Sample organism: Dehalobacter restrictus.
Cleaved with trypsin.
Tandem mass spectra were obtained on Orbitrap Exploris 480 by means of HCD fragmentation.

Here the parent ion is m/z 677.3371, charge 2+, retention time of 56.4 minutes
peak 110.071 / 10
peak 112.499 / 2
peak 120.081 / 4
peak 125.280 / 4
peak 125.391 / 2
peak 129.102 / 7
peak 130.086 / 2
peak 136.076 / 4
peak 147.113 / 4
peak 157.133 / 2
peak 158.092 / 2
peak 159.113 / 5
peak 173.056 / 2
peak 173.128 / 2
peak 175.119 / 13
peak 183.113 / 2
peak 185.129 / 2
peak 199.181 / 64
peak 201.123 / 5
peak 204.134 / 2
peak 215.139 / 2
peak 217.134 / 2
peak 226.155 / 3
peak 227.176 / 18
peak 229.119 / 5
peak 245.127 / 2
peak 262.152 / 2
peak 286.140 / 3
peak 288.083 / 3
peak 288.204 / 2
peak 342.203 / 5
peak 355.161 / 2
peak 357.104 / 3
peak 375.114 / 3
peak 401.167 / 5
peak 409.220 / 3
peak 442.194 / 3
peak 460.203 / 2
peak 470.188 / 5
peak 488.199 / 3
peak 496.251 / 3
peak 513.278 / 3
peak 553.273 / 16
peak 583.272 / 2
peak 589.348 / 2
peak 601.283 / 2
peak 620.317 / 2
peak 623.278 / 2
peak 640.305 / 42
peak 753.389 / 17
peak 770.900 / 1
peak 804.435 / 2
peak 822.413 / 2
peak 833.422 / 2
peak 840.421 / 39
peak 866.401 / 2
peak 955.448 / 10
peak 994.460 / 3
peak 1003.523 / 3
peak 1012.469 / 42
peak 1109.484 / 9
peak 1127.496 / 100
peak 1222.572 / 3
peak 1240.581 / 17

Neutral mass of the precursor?
(m/z − 1.00728) × 2 = 1352.660 Da.

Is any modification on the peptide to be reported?
Negative.

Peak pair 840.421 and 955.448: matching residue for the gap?
Here the gap is 115.027, a match for aspartate (D) with its residue mass of 115.027.

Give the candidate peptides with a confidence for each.
ILDGDSLSGSFSR
Assignment confidence: 99%

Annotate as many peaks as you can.
1127.496 -> y11, 199.181 -> a2, 640.305 -> y6, 1012.469 -> y10, 840.421 -> y8, 227.176 -> b2, 1240.581 -> y12, 753.389 -> y7, 553.273 -> y5, 175.119 -> y1, 955.448 -> y9, 1109.484 -> y11-H2O, 342.203 -> b3, 401.167 -> internal-LDGD, 201.123 -> internal-SL, 229.119 -> internal-LD, 120.081 -> immonium F, 496.251 -> y4, 286.140 -> internal-LDG, 994.460 -> y10-H2O, 375.114 -> internal-DGDS, 409.220 -> y3, 1222.572 -> y12-H2O, 288.083 -> internal-DGD, 245.127 -> y2-NH3, 262.152 -> y2, 183.113 -> internal-SL-H2O, 601.283 -> b6, 822.413 -> y8-H2O, 173.056 -> internal-DG, 173.128 -> internal-SL-CO, 623.278 -> y6-NH3, 158.092 -> y1-NH3, 583.272 -> b6-H2O